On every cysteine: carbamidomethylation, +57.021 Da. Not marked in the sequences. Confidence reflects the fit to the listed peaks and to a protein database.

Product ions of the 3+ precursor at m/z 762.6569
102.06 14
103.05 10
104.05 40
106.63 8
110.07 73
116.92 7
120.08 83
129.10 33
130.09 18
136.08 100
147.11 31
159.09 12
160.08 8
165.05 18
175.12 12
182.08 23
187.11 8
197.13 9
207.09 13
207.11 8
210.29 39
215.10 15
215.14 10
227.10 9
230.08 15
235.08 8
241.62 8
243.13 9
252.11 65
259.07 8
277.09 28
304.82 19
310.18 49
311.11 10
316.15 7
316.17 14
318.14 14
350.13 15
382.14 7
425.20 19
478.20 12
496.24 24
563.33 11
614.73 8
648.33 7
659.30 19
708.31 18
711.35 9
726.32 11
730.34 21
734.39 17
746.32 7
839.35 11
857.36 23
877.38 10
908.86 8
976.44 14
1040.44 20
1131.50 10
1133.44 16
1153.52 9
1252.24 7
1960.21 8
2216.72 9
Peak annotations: y1 = 147.11; y2 = 310.18; y3 = 425.20; y4 = 496.24; y5 = 659.30; y6 = 730.34; y7 = 877.38; y8 = 1040.44; y9 = 1153.52; b2 = 252.11; b4 = 478.20; b6 = 726.32; b7 = 857.36; b9 = 1133.44; y1-H2O = 129.10; y1-NH3 = 130.09; y8-CH4SO = 976.44; b2-NH3 = 235.08; b6-H2O = 708.31; b7-H2O = 839.35; int. EL-CO = 215.14; int. PE = 227.10; int. EL = 243.13; int. M[Oxidation]E-H2O = 259.07; int. M[Oxidation]E = 277.09; int. YM[Oxidation] = 311.11; int. YAD = 350.13; int. YM[Oxidation]A = 382.14; E immonium = 102.06; M immonium = 104.05; H immonium = 110.07; F immonium = 120.08; Y immonium = 136.08
Leading candidate: HNPEFTMM[Oxidation]ELYM[Oxidation]AYADYK [99%]
Calculated monoisotopic mass: 2284.9479 Da | Mass error: +0.4 ppm | Matched intensity: 69% | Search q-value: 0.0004 | Species: Escherichia coli | Precursor neutral mass: 2284.949 Da | Order taken from the database: H1-N2, P3-E4, F5-T6, M8-E9

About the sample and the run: organism=Escherichia coli. Cleaved with trypsin. Acquisition instrument: Q Exactive.